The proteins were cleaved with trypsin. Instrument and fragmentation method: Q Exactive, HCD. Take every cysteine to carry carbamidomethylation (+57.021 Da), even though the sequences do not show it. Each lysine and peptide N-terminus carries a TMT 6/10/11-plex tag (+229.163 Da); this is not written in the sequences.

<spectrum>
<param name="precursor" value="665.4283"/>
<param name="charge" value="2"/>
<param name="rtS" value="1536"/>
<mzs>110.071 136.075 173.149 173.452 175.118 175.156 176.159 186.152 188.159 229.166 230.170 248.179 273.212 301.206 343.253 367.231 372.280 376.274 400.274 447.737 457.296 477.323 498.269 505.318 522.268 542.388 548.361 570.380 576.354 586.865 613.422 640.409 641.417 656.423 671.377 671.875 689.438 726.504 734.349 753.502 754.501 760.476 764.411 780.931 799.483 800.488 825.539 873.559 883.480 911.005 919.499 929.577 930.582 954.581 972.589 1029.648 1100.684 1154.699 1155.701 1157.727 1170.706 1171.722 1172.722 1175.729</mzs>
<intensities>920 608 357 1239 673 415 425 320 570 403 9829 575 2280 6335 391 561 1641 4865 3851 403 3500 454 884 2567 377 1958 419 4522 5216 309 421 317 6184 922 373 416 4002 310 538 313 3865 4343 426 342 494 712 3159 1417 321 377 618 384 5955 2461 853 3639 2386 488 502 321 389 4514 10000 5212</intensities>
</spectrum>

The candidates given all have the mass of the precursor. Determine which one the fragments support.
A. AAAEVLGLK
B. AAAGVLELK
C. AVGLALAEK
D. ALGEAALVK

Option: C; peptide: AVGLALAEK.

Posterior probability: 99%
Interpreted peaks: y1 at 376.274 | y2 at 505.318 | y3 at 576.354 | y4 at 689.438 | y5 at 760.476 | y6 at 873.559 | y7 at 930.582 | y8 at 1029.648 | b1 at 301.206 | b2 at 400.274 | b3 at 457.296 | b4 at 570.380 | b5 at 641.417 | b6 at 754.501 | b7 at 825.539 | b8 at 954.581 | a1 at 273.212 | a2 at 372.280 | a4 at 542.388 | a5 at 613.422 | a6 at 726.504 | parent-H2O 2+ at 656.423 | tag ion at 230.170